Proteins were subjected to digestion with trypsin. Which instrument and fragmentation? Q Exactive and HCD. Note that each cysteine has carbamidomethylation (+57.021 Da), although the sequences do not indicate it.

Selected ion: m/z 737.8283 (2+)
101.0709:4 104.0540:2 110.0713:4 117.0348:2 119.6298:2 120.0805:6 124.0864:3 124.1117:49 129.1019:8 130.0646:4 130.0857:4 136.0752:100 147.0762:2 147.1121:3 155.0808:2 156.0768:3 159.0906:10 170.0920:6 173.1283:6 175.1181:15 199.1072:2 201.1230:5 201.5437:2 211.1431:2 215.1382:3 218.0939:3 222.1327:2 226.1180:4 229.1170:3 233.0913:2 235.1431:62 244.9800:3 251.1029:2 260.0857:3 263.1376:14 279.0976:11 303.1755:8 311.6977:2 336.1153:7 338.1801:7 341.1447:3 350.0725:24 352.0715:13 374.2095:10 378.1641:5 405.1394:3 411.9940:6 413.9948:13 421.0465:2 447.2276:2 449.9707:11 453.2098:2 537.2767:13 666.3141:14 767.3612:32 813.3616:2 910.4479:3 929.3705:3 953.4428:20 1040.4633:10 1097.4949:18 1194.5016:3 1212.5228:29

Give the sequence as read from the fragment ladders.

Charge 2+ and m/z 737.8283 put the neutral mass of the precursor at 1473.642 Da.

In the y series, reading runs from the C-terminus and begins at water plus a proton (19.018):
y1 175.1181: +156.1003 = R
y2 303.1755: +128.0574 = Q
y3 374.2095: +71.0340 = A
y4 537.2767: +163.0672 = Y
y5 666.3141: +129.0374 = E
y6 767.3612: +101.0471 = T
y7 953.4428: +186.0816 = W
y9 1097.4949: +144.0521 = a gap consistent with G + S
y10 1212.5228: +115.0279 = D
Difference between MH+ and the last y ion: 262.13 = a gap consistent with V + Y

b series, read from the N-terminus, beginning at a proton (1.007):
b2 263.1376: +262.1303 = a gap consistent with V + Y
b3 378.1641: +115.0265 = D

These singly charged ions give only part of the sequence: [gap 262.1303]D[gap 144.0521]WTEYAQR.

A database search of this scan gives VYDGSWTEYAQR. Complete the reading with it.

VY weighs 262.132, for the gap of 262.1303.
GS weighs 144.053, for the gap of 144.0521.
Total: 1473.652 Da calculated, 1473.642 Da from the precursor.

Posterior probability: 99%
Peak labels:
- y1, 175.1181
- y2, 303.1755
- y3, 374.2095
- y4, 537.2767
- y5, 666.3141
- y6, 767.3612
- y7, 953.4428
- y9, 1097.4949
- y10, 1212.5228
- b2, 263.1376
- b3, 378.1641
- y10-H2O, 1194.5016
- a2, 235.1431
- int YD-CO, 251.1029
- int DGS, 260.0857
- int YD, 279.0976
- int YDG, 336.1153
- Imm-Q, 101.0709
- Imm-Y, 136.0752
- Imm-W, 159.0906